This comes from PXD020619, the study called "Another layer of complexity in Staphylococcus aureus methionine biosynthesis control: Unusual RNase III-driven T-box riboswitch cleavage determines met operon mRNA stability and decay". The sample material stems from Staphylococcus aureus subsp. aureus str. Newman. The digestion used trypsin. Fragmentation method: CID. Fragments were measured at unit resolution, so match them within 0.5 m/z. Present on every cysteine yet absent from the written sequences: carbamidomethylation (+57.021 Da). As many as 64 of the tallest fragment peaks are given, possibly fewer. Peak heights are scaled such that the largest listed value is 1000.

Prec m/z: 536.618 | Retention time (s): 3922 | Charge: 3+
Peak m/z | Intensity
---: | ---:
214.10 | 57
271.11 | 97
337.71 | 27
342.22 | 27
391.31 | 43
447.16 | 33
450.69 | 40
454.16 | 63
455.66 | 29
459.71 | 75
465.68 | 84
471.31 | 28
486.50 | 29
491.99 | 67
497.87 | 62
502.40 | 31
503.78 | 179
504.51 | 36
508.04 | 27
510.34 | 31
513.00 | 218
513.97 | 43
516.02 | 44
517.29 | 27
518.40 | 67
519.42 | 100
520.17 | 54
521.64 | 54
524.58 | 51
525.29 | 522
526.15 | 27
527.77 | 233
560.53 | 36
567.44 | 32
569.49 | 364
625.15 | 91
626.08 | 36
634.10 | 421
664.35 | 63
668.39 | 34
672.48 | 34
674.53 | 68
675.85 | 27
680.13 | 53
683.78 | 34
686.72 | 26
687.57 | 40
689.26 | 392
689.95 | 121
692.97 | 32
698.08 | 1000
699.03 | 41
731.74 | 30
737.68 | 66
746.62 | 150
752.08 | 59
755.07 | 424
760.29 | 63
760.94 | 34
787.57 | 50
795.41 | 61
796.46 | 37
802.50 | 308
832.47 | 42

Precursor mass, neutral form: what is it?
1606.832 Da, the result of (m/z minus 1.00728) times 3.

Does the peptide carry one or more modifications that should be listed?
Negative.

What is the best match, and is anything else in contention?
#1 VNQELNELHAEIAK - 0.99

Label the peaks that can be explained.
668.39,y6
513.00,y9²⁺
569.49,y10²⁺
634.10,y11²⁺
698.08,y12²⁺
465.68,y12³⁺
755.07,y13²⁺
214.10,b2
342.22,b3
471.31,b4
503.78,y13³⁺ or y9-H2O²⁺
625.15,y11-H2O²⁺ or y11-NH3²⁺

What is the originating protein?
Lipid II:glycine glycyltransferase (femX, P0C1Q0), residues 242 to 255; number of other genes with the same peptide: 3.

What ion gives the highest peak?
The annotation at m/z 698.08 is y12²⁺, which stands for the last 12 residues (QELNELHAEIAK), charge 2+.